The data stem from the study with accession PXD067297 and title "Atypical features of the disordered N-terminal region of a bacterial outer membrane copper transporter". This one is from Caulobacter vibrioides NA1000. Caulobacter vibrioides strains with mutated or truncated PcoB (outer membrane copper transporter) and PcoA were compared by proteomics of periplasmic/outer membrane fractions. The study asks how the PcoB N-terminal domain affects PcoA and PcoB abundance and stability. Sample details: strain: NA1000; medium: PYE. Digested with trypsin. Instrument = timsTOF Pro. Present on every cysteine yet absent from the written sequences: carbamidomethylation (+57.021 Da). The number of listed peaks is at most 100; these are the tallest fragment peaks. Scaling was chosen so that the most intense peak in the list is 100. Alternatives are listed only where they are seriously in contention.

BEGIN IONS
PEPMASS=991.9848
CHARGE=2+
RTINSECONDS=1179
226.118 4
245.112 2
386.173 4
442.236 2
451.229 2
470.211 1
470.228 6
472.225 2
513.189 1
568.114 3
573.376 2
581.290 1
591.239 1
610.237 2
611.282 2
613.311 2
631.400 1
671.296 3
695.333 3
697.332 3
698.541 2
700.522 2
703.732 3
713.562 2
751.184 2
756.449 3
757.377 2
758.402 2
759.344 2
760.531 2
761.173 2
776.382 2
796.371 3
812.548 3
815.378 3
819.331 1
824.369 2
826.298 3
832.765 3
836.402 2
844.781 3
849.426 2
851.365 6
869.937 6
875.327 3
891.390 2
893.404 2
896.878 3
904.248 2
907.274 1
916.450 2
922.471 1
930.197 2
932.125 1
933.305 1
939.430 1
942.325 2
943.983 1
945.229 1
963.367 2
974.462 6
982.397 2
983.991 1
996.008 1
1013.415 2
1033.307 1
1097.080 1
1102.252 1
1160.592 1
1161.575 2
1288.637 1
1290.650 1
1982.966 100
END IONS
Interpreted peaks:
- 1982.966: prec
- 470.228: y4
- 869.937: b16²⁺
- 386.173: b4
- 695.333: y6
- 245.112: y2
- 757.377: b14²⁺
- 836.402: b8
- 611.282: b6
- 922.471: y8
- 1160.592: b11
- 1288.637: b12
Candidate sequences:
  GGDRPQPQPQVQPQPQPE [moderate, 80%]
Neutral mass: 1981.955 Da